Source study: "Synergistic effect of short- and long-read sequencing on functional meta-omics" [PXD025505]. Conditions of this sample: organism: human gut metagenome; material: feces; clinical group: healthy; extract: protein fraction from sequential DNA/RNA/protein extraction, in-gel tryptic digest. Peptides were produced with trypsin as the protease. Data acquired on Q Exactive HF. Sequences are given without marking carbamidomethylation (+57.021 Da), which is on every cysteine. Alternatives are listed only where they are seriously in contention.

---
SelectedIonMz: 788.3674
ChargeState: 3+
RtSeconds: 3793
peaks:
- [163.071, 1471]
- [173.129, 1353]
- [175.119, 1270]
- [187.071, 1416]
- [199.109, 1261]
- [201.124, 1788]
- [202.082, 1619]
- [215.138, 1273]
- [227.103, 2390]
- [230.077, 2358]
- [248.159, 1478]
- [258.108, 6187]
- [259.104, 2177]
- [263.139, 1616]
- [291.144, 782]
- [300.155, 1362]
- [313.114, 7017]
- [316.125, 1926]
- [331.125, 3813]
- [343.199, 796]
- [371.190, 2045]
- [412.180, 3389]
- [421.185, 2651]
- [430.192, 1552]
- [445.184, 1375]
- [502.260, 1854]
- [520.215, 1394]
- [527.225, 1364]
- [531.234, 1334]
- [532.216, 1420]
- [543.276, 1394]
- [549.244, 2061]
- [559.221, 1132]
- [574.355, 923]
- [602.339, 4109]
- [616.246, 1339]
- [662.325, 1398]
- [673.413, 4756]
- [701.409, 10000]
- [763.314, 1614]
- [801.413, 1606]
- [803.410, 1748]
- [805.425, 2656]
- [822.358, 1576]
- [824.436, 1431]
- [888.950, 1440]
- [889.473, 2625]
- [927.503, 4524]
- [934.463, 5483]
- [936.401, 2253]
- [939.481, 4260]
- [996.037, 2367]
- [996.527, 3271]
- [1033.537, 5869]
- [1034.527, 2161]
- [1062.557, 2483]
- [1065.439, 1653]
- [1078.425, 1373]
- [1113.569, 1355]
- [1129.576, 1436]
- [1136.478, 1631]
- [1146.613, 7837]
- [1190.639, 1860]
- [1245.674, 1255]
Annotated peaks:
m/z 421.19: y3 +CNK
m/z 549.24: y4 +Q
m/z 662.33: y5 +I
m/z 822.36: y6 +C
m/z 936.40: y7 +N
m/z 1065.44: y8 +E
m/z 1136.48: y9 +A
m/z 602.34: b6
m/z 701.41: b7 +V
m/z 927.50: b9 +PE
m/z 531.23: y4-18
m/z 532.22: y4-17
m/z 673.41: a7
m/z 527.23: internal PEWN
Ranked matches:
- RGVAAFVPEWNAENCIQCNK (highly likely)
Explained intensity: 26%; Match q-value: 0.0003; Residues the ladder does not order: R1-F6, P8-E9, W10-N11, C18-K20